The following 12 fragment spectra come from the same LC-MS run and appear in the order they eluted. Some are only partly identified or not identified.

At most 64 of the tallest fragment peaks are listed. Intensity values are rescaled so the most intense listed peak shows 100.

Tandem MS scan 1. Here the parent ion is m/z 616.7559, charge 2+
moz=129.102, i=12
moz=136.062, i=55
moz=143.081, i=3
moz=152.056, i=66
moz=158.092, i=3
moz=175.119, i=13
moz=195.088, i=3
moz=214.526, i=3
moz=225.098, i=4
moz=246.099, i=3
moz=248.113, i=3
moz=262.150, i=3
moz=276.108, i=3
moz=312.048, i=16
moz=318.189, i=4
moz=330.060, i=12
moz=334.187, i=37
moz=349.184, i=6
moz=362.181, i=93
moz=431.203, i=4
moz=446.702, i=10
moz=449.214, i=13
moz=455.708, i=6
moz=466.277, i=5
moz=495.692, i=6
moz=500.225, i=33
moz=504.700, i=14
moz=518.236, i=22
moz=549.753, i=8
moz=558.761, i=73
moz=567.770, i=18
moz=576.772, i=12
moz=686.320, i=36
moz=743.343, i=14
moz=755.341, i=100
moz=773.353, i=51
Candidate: [Gln->pyro-Glu]-QLHSS[Phospho]PGNSSR 99%
Ions assigned: b3 362.18 | y8-H3PO4 773.35 | a3 334.19 | y7-H3PO4 686.32 | b5-H3PO4 518.24 | p-H3PO4²⁺ 567.77 | y9²⁺ 504.70 | b4 449.21 | y1 175.12 | y9-H3PO4²⁺ 455.71 | y3 349.18 | y9-H2O²⁺ 495.69 | b4-H2O 431.20 | internal-HS 225.10 | y2 262.15 | y1-NH3 158.09

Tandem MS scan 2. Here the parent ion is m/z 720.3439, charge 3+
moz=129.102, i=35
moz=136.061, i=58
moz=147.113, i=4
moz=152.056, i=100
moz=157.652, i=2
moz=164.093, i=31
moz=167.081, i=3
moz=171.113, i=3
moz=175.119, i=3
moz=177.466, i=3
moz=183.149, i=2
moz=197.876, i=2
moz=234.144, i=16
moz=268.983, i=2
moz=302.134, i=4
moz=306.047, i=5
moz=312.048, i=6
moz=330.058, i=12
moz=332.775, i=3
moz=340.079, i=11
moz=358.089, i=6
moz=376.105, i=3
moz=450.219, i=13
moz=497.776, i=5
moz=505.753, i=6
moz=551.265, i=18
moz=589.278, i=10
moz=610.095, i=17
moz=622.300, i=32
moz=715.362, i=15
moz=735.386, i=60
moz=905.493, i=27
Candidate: KVTAEADSSS[Phospho]PTGILATSESK 70% / KVTAEADSS[Phospho]SPTGILATSESK 15% / something unlisted 15%
Ions assigned for the first candidate: y7 735.39 | y1-H2O 129.10 | y6 622.30 | y9 905.49 | y5 551.27 | y2 234.14 | b7 715.36 | y4 450.22 | internal-TAE 302.13 | y1 147.11

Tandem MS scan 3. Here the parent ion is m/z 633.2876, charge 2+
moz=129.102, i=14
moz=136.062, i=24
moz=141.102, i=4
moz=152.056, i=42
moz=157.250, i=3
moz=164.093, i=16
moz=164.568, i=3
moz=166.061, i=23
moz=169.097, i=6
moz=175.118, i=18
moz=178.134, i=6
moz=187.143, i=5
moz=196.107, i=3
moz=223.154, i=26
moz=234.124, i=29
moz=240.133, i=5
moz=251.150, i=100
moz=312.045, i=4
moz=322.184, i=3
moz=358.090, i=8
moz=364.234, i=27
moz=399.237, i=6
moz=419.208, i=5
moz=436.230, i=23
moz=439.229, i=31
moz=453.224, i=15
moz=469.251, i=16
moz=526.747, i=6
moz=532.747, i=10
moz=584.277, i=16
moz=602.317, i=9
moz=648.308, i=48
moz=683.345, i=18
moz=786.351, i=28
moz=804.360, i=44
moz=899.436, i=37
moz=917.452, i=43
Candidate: LHLSS[Phospho]PDNFR 75% / LHLS[Phospho]SPDNFR 20%
Ions assigned for the first candidate: b2 251.15 | y5 648.31 | y7-H3PO4 804.36 | y8-H3PO4 917.45 | b3 364.23 | a2 223.15 | y3 436.23 | y1 175.12 | y2 322.18

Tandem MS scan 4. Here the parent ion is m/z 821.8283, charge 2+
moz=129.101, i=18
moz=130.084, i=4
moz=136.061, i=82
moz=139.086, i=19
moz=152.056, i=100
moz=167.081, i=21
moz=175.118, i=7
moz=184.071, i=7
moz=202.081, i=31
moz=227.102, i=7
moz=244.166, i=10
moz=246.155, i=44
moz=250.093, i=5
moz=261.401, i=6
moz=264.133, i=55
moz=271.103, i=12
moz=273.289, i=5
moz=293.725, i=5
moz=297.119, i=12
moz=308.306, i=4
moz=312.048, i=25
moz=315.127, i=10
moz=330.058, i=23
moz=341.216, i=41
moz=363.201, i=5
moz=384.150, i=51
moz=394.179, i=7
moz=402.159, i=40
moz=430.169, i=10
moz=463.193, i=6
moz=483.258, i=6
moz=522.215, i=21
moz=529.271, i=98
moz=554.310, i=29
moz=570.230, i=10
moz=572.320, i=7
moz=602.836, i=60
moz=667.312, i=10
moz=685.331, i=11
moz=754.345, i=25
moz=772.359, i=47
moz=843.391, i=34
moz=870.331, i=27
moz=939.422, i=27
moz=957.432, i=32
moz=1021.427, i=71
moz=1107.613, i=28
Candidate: [Acetyl]-ASNSWNASSS[Phospho]PGEAR 75% / [Acetyl]-ASNSWNASS[Phospho]SPGEAR 20%
Ions assigned for the first candidate: y5 529.27 | b4-H2O 384.15 | y8-H3PO4 772.36 | y2 246.16 | b4 402.16 | y9-H3PO4 843.39 | y10-H3PO4 957.43 | y8 870.33 | b3-H2O 297.12 | b5-H2O 570.23 | b3 315.13 | y1 175.12

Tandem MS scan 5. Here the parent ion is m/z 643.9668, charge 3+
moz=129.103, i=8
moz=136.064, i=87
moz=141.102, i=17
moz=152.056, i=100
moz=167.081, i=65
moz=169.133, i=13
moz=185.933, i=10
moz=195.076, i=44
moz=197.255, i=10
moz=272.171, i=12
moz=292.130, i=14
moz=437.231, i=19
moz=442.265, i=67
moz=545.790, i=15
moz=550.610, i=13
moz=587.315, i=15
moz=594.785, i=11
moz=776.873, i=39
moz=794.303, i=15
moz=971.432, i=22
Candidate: LS[Phospho]PPVASGGIPHQS[Phospho]PPTK 50% / LSPPVAS[Phospho]GGIPHQS[Phospho]PPTK 5% / something unlisted 45%
Ions assigned for the first candidate: y4 442.27 | y15²⁺ 776.87 | y8 971.43 | y8-H3PO4²⁺ 437.23 | y16³⁺ 550.61 | y1-H2O 129.10

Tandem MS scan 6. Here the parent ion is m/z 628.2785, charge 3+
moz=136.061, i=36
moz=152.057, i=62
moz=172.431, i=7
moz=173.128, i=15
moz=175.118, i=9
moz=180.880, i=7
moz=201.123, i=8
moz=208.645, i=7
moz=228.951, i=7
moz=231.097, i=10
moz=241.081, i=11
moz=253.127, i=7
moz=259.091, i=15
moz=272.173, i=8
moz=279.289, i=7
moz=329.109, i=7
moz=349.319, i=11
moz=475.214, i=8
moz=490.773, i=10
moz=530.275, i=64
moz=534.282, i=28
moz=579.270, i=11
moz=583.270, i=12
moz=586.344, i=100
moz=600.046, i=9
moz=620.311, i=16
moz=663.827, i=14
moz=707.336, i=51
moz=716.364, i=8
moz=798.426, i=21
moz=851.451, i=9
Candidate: EELSSGDSLS[Phospho]PDPWKR 85% / EELSSGDS[Phospho]LSPDPWKR 15%
Ions assigned for the first candidate: y4 586.34 | y13-H3PO4²⁺ 707.34 | y9-H3PO4²⁺ 534.28 | y6 798.43 | y11-H3PO4²⁺ 620.31 | internal-LS-CO 173.13 | b2 259.09 | y12-H3PO4²⁺ 663.83 | y9²⁺ 583.27 | b2-H2O 241.08 | y8-H3PO4²⁺ 490.77 | a2 231.10 | y1 175.12 | internal-LS 201.12

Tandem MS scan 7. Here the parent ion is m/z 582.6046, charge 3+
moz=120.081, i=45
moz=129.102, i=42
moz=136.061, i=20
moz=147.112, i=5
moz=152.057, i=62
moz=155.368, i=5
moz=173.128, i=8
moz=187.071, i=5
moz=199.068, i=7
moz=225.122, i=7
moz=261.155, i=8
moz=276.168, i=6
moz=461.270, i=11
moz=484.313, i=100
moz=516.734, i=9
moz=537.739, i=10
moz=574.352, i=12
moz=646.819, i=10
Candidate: FKNEDLT[Phospho]DELSLNK 90%
Ions assigned: Imm-F 120.08 | y1-H2O 129.10 | y5 574.35 | y4 461.27 | b9-H3PO4²⁺ 537.74 | y2 261.16 | b2 276.17 | y1 147.11

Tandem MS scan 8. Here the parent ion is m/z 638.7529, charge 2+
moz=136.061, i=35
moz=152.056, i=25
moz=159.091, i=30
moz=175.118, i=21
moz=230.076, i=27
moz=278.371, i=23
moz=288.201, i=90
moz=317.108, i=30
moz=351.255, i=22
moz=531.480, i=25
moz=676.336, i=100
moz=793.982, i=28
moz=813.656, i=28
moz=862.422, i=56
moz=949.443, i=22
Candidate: NDSWGS[Phospho]FDLR 99%
Ions assigned: y6-H3PO4 676.34 | y2 288.20 | y7-H3PO4 862.42 | b3 317.11 | Imm-W 159.09 | b2 230.08 | y8-H3PO4 949.44 | y1 175.12

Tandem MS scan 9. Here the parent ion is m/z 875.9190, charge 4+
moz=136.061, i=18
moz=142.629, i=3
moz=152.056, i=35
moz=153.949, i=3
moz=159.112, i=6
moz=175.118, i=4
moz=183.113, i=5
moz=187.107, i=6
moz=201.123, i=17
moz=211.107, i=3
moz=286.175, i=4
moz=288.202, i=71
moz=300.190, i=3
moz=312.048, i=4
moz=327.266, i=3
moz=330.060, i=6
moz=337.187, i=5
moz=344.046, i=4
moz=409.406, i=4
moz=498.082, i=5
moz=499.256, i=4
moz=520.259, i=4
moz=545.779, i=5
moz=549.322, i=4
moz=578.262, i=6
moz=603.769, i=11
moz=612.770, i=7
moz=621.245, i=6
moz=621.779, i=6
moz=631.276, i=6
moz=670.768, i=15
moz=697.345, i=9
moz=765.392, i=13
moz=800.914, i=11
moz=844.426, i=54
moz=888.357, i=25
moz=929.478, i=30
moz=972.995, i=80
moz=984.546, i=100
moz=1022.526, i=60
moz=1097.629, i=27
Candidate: EVS[Phospho]SRPST[Phospho]PGLSVVSGISATSEDIPNKIEDLR 15% / EVSSRPS[Phospho]T[Phospho]PGLSVVSGISATSEDIPNKIEDLR 15% / EVSS[Phospho]RPST[Phospho]PGLSVVSGISATSEDIPNKIEDLR 10% / EVSSRPST[Phospho]PGLS[Phospho]VVSGISATSEDIPNKIEDLR 10% / something unlisted 50%
Ions assigned for the first candidate: y8 984.55 | y18²⁺ 973.00 | y2 288.20 | y19²⁺ 1022.53 | y15²⁺ 844.43 | y17²⁺ 929.48 | y9 1097.63 | a2 201.12 | b12-H2O²⁺ 670.77 | y13²⁺ 765.39 | y14²⁺ 800.91 | internal-PNKIED 697.35 | internal-SV-CO 159.11 | internal-SV 187.11 | y9²⁺ 549.32 | y1 175.12 | internal-SVV 286.18 | internal-LSV 300.19 | b2-H2O 211.11

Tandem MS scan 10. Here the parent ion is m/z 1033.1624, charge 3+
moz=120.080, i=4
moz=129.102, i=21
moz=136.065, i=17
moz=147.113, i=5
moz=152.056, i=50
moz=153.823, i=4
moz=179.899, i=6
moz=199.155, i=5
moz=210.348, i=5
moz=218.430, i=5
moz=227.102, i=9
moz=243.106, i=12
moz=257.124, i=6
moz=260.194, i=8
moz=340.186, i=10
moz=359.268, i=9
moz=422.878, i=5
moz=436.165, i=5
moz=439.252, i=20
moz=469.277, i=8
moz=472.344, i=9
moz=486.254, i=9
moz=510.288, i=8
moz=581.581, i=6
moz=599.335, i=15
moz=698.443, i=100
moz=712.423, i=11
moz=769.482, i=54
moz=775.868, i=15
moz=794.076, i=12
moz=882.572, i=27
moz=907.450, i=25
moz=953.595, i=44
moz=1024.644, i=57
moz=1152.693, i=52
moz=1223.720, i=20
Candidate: IKEEVLS[Phospho]ES[Phospho]EAENQQAGAAALAPEIVIK 90%
Ions assigned: y6 698.44 | y10 1024.64 | y7 769.48 | y12 1152.69 | y9 953.60 | y8 882.57 | y1-H2O 129.10 | y13 1223.72 | internal-PEIV 439.25 | b5 599.34 | internal-NQ 243.11 | b6 712.42 | internal-PEI 340.19 | internal-KEEV 486.25 | internal-PE 227.10 | y3 359.27 | y4 472.34 | y2 260.19 | internal-QQ 257.12 | y1 147.11

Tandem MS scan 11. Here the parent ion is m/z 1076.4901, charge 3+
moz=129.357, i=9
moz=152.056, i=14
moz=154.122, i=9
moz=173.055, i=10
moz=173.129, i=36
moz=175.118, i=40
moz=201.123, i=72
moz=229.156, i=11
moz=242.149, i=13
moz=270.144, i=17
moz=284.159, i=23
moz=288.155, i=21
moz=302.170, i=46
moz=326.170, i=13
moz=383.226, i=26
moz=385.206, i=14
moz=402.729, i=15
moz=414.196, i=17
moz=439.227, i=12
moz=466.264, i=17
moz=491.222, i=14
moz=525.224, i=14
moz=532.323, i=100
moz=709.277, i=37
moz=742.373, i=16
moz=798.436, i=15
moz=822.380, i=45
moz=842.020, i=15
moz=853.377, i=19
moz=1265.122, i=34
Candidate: TVSLTPS[Phospho]PTTQVETPDLVDHDNTS[Phospho]PLFR 25% / TVSLTPSPTTQVET[Phospho]PDLVDHDNTS[Phospho]PLFR 10% / TVSLT[Phospho]PSPTTQVETPDLVDHDNTS[Phospho]PLFR 5% / something unlisted 60%
Ions assigned for the first candidate: y4 532.32 | b2 201.12 | internal-SLT 302.17 | y1 175.12 | a2 173.13 | b4-H2O 383.23 | internal-SLT-H2O 284.16 | b3 288.16 | y14²⁺ 853.38 | b3-H2O 270.14 | internal-PDL 326.17

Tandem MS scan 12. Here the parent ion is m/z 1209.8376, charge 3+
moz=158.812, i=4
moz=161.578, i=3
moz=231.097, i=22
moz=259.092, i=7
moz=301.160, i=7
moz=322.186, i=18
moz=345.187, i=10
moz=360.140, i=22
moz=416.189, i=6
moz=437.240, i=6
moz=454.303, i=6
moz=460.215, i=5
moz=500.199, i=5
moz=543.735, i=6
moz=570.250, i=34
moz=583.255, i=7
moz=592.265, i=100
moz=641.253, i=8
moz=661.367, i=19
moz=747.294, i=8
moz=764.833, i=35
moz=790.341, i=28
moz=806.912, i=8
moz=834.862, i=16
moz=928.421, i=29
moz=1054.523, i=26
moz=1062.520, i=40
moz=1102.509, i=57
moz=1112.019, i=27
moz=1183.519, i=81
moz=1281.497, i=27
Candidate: LGLGIDEDDPTADDTSAAVTEEMPPLEGDDDTS[Phospho]R 35% / LGLGIDEDDPTADDTSAAVTEEMPPLEGDDDT[Phospho]SR 25% / something unlisted 40%
Ions assigned for the first candidate: y11-H3PO4²⁺ 592.27 | y11-H3PO4 1183.52 | b9 928.42 | y11 1281.50 | internal-TEE 360.14 | internal-TE 231.10 | y3-H3PO4 345.19 | y11²⁺ 641.25 | y7-H3PO4 747.29 | internal-EE 259.09 | internal-PPLE 437.24 | y10-H3PO4²⁺ 543.74 | b5 454.30 | y4-H3PO4 460.22 | internal-PTADD 500.20

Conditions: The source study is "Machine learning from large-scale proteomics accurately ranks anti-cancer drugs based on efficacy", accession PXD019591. Sample from Homo sapiens. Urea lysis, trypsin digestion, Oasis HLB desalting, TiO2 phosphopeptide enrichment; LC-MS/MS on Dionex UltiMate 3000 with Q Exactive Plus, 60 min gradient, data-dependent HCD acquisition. Enzyme: trypsin. The mass spectrometer used for acquisition was Q Exactive Plus.